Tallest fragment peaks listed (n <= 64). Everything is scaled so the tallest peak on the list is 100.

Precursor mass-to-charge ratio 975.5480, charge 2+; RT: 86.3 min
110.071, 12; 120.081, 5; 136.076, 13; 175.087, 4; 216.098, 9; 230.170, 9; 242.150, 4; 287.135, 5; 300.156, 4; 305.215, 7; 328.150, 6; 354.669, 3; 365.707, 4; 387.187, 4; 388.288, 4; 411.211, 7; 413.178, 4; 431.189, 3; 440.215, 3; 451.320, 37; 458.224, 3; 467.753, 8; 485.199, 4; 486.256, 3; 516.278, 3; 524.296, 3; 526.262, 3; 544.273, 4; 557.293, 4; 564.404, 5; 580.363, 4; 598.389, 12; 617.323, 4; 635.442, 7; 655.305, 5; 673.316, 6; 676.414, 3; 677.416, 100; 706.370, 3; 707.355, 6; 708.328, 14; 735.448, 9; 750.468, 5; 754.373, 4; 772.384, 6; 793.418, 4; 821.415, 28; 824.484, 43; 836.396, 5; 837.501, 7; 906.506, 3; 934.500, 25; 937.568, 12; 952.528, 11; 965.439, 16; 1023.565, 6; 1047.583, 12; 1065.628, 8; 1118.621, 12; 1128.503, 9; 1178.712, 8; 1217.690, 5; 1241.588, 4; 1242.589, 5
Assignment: SQASGIEVIQLFPEK[TMTpro] (confident)
Elemental formula: C82[13C]7H145N19[15N]2O27 | Calculated mass: 1949.0794 Da | Mass error: +1.0 ppm | Bond coverage: 12 of 14
Matched peaks: y1+ = 451.320, y2+ = 580.363, y3+ = 677.416, y4+ = 824.484, y5+ = 937.568, y6+ = 1065.628, y7+ = 1178.712, b2+ = 216.098, b3+ = 287.135, b5+ = 431.189, b6+ = 544.273, b7+ = 673.316, b8+ = 772.384, b5-H2O+ = 413.178, b6-H2O+ = 526.262, b7-H2O+ = 655.305, b8-H2O+ = 754.373, a6+ = 516.278, internal IQ = 242.150, internal GIE = 300.156, internal SGIE = 387.187, immonium F = 120.081, tag ion = 305.215

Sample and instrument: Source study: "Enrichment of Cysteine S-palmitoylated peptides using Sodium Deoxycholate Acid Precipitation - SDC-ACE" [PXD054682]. The study covers Acyrthosiphon pisum and Mus musculus. Carbonate membrane enrichment, NEM blocking of free cysteines, Lys-C/trypsin digestion, TMTpro labelling, SDC acid precipitation, DTT de-palmitoylation and iodoacetamide alkylation, high-pH RP fractionation into 20 fractions; nanoLC C18, Orbitrap Exploris 480, HCD. Recorded for this sample: material: tissue membrane protein fraction (pooled TMT mix of six tissues); tmt channels: kidney, heart, brain, liver, brown adipose tissue, white adipose tissue (2 replicates each), tissue mixture; extract: SDC-ACE enriched de-palmitoylated peptides; method: TMTpro labelling, high pH RP fractionation, Orbitrap Exploris 480, HCD; fraction: high pH fraction 05. Proteolysis: trypsin. Fragmentation by HCD.